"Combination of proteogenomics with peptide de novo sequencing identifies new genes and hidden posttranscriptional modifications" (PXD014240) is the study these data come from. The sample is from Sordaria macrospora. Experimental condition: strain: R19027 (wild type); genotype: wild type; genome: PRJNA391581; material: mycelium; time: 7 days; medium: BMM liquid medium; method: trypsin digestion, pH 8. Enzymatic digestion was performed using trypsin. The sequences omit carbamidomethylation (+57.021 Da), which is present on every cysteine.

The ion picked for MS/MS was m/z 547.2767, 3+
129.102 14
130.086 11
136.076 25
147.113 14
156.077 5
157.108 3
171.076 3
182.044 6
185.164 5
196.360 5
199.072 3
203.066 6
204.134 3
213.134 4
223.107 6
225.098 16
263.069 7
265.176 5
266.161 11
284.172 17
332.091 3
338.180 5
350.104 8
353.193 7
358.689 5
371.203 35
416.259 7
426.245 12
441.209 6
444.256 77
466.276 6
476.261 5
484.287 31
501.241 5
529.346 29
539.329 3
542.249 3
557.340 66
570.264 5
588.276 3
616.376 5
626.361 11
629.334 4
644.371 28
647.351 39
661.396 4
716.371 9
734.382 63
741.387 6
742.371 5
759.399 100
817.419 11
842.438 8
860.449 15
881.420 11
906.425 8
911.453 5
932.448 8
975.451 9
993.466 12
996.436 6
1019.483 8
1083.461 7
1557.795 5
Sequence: RISSISDM[Oxidation]SYLSHK - 99%
Modified residues: oxidation on M8
Elemental formula: C69H114N20O24S
Mass error: +2.9 ppm
Species: Sordaria macrospora
Precursor neutral mass: 1638.808 Da
Interpreted peaks:
m/z 759.399: b7+
m/z 444.256: b4+
m/z 557.340: b5+
m/z 734.382: y6+
m/z 647.351: y5+
m/z 371.203: y3+
m/z 484.287: y4+
m/z 529.346: a5+
m/z 644.371: b6+
m/z 136.076: imm(Y)
m/z 284.172: y2+
m/z 225.098: SH internal
m/z 147.113: y1+
m/z 129.102: y1-H2O+
m/z 993.466: b9+
m/z 426.245: b4-H2O+
m/z 817.419: y7-CH4SO+
m/z 881.420: y7+
m/z 130.086: y1-NH3+
m/z 266.161: y2-H2O+
m/z 626.361: b6-H2O+
m/z 716.371: y6-H2O+
m/z 975.451: b9-H2O+
m/z 1019.483: y9-CH4SO+
m/z 350.104: SDM[Oxidation] internal
m/z 906.425: b8+
m/z 842.438: b8-CH4SO+
m/z 932.448: y8-CH4SO+
m/z 263.069: DM[Oxidation] internal
m/z 353.193: y3-H2O+
m/z 416.259: a4+
m/z 741.387: b7-H2O+
m/z 441.209: y7++
m/z 996.436: y8+
m/z 203.066: SD internal
m/z 466.276: y4-H2O+
m/z 616.376: a6+
m/z 338.180: LSH internal
m/z 501.241: YLSH internal
m/z 358.689: y6-H2O++
m/z 629.334: y5-H2O+
m/z 539.329: b5-H2O+
m/z 332.091: SDM[Oxidation]-H2O internal